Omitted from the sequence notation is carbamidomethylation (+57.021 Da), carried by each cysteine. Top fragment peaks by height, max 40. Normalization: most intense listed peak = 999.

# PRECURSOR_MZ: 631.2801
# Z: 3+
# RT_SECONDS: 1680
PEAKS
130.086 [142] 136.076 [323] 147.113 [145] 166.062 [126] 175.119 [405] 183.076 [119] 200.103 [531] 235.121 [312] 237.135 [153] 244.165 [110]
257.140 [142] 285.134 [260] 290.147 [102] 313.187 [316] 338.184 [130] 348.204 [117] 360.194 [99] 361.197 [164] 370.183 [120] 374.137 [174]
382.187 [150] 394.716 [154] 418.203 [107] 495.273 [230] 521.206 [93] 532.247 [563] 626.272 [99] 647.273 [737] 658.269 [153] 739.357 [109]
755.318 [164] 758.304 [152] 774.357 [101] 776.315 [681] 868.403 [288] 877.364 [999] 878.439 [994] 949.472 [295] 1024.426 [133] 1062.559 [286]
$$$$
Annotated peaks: y1 +R at 175.12, y2 +D at 290.15, y3 +Q at 418.20, y4 +N at 532.25, y5 +D at 647.27, y6 +E at 776.32, y7 +T at 877.36, y8 +F at 1024.43, b3 +LPH at 348.20, b4 +F at 495.27, b6 +PM[+15.9949] at 739.36, b6²⁺ at 370.18, b7 +E at 868.40, y6-H2O at 758.30, int PH at 235.12, int HF-CO at 257.14, int HF at 285.13, int PM[+15.9949]E at 374.14, int PHF at 382.19, int FPM[+15.9949]E at 521.21, int PHFPM[+15.9949] at 626.27, int PHFPM[+15.9949]E at 755.32
Call: LPHFPM[+15.9949]EFTEDNQDR (prob. 99%)
PTMs: oxidation on M6
Calculated mass: 1890.8207 Da
Precursor error: -1.2 ppm
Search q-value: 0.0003
From protein: Clusterin (CLU, A0A8M1FGB0)
Location: 294-308
Residues whose order the peaks leave open: L1-H3, P5-M6

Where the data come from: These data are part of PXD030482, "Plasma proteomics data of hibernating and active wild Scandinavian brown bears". Origin (species): Ursus arctos arctos. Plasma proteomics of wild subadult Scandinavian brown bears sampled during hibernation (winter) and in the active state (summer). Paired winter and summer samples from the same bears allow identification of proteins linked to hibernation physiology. Sample details: material: blood plasma (EDTA); extract: 50K MWCO filter permeate. Proteins were subjected to digestion with trypsin. Fragmentation: HCD; instrument: Q Exactive HF.